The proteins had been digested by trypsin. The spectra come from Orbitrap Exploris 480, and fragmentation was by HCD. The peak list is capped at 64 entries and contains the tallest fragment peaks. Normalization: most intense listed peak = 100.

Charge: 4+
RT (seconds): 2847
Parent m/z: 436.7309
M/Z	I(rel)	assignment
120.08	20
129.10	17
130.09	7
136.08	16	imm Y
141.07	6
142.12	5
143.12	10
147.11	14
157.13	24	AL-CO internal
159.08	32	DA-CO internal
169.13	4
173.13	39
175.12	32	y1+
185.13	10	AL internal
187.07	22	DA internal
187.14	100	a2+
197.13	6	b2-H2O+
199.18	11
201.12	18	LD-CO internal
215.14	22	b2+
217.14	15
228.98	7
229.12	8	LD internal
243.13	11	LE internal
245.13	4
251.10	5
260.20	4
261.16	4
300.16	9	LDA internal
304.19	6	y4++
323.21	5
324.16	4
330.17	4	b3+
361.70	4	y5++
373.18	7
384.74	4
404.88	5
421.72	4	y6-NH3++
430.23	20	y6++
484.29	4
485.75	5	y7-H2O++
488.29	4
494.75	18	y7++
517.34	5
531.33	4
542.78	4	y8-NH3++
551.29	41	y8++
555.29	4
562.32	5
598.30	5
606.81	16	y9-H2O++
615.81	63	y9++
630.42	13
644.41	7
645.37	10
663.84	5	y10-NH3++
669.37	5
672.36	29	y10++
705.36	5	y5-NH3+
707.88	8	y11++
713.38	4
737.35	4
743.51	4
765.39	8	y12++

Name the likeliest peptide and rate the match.
TLDALEIEHDIYRR 99%